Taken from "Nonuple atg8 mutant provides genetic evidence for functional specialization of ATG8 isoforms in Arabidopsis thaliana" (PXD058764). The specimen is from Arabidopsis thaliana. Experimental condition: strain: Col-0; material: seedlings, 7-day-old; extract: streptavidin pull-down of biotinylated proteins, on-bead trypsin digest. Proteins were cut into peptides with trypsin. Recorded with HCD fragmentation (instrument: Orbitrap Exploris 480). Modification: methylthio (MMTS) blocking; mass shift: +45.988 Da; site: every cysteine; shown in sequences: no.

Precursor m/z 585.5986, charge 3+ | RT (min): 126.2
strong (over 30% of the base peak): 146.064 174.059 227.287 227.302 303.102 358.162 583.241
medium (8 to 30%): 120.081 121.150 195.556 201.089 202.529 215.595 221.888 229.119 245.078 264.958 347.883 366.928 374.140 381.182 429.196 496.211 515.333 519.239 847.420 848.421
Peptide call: (+42.01)-MEAIDELSQLSDSM(+15.99)K
Chance of being right: 90%
Also possible: none in contention
Mods: acetylation on the N-terminus and oxidation on M14
Molecular formula: C71H119N17O30S2
Theoretical neutral mass: 1753.7750 Da
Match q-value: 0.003
Observed mass: 1753.774 Da
Explained peaks: 146.064 -> a1, 174.059 -> b1, 303.102 -> b2, 358.162 -> internal IDE, 374.140 -> b3, 381.182 -> y3, 496.211 -> y4, 519.239 -> y5-CH4SO, 583.241 -> y5, 847.420 -> y8-CH4SO, 848.421 -> y8-CH4SO isotope